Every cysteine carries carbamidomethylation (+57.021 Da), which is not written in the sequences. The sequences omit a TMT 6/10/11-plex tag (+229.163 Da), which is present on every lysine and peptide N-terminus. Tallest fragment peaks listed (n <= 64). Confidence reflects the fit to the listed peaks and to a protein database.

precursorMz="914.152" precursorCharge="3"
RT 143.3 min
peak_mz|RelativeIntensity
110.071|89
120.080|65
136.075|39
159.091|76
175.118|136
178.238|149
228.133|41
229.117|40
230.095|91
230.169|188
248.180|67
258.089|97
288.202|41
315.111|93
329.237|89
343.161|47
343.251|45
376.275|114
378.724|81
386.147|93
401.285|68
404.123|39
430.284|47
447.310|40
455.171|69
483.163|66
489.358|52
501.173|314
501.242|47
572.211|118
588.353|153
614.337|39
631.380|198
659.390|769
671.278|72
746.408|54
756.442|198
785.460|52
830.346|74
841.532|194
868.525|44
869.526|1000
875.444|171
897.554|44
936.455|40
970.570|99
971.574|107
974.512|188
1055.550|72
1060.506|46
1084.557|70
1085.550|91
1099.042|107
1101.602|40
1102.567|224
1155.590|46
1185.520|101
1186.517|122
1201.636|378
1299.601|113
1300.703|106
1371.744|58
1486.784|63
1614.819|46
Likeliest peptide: VTTGAPIPCGADAVVQVEDTELIR (prob. 0.99)
Explained intensity: 70%
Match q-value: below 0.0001
Protein: MoaB/Mog domain-containing protein (GPHN, A0ABI8A6I7)
Location: 503-526
Species: Felis catus
Marked peaks:
ion	m/z
y(1)	175.118
internal VQ	228.133
internal VE	229.117
internal PC-CO	230.095
tag ion	230.169
internal PC	258.089
y(2)	288.202
internal PCG	315.111
b(1)	329.237
internal PCGA	386.147
y(3)	401.285
internal CGAD	404.123
b(2)	430.284
internal PCGAD	501.173
internal PCGADA	572.211
b(4)	588.353
y(5)	631.380
b(5)	659.390
y(6)	746.408
b(6)	756.442
a(7)	841.532
b(7)	869.526
y(7)	875.444
y(17)++	936.455
y(8)	974.512
y(9)-H2O	1084.557
y(9)-NH3	1085.550
y(9)	1102.567
y(10)	1201.636
y(11)	1300.703
y(12)	1371.744
y(15)	1614.819

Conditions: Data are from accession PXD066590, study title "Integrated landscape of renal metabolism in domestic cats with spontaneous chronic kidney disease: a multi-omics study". Source organism: Felis catus. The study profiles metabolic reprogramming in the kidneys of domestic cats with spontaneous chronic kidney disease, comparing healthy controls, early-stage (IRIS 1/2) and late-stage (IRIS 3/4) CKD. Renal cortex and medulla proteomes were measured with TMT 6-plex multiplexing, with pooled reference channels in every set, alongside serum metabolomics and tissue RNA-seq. The sample: material: kidney cortex. The protease here was trypsin. The data come from Orbitrap Fusion Lumos.